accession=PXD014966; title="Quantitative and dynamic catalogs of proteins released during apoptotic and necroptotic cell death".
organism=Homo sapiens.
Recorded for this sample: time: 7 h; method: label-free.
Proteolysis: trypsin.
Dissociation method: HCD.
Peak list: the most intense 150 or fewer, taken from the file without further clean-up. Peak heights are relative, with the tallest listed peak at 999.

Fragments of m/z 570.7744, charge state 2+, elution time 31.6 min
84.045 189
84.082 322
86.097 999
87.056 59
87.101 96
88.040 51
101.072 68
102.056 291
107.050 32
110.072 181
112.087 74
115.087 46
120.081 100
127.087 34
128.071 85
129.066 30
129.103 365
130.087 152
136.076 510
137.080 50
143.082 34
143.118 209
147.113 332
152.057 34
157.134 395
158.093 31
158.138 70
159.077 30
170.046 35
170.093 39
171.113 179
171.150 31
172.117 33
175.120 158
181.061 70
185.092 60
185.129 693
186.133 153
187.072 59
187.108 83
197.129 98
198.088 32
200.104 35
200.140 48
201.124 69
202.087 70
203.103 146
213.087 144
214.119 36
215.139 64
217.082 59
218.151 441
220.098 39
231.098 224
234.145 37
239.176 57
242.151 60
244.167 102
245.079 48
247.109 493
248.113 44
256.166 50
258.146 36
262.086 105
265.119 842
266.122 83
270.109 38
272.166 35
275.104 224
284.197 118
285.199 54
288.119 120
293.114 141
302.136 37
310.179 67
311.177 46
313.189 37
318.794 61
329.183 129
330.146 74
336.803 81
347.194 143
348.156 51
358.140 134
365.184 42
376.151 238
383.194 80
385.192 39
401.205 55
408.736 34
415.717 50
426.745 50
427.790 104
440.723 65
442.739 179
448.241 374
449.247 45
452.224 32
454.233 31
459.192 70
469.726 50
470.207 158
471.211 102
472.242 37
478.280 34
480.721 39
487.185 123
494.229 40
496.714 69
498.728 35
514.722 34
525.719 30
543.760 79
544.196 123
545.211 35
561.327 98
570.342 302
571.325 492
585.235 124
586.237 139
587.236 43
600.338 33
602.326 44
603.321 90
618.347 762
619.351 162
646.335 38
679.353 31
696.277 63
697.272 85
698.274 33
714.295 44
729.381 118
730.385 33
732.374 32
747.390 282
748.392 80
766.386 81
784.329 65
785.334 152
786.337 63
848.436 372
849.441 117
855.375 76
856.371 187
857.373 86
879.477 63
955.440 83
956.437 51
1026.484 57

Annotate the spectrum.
{"84.05": "Imm-E-H2O", "84.08": "Imm-K-NH3", "86.10": "Imm-L/I", "87.10": "Imm-L/I isotope", "102.06": "a1", "129.10": "y1-H2O", "130.09": "y1-NH3", "136.08": "Imm-Y", "137.08": "Imm-Y isotope", "143.12": "GL-CO internal", "147.11": "y1", "159.08": "EG-CO internal", "171.11": "GL internal", "172.12": "GL internal isotope", "187.07": "EG internal", "197.13": "LT-H2O internal", "200.14": "y2-H2O", "201.12": "y2-NH3", "203.10": "TE-CO internal", "213.09": "TE-H2O internal", "215.14": "LT internal", "218.15": "y2", "231.10": "TE internal", "265.12": "a2", "266.12": "a2 isotope", "270.11": "TEG-H2O internal", "275.10": "b2-H2O", "288.12": "TEG internal", "293.11": "b2", "302.14": "TEA internal", "329.18": "y3-H2O", "347.19": "y3", "376.15": "b3-H2O", "401.21": "TEGL internal", "415.72": "y8-H2O++", "448.24": "y4", "449.25": "y4 isotope", "561.33": "y5", "600.34": "y6-H2O", "618.35": "y6", "619.35": "y6 isotope", "729.38": "y7-H2O", "730.39": "y7-H2O isotope", "747.39": "y7", "748.39": "y7 isotope", "848.44": "y8", "849.44": "y8 isotope"}

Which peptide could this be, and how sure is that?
{"EYTEGLTEAK": "99%"}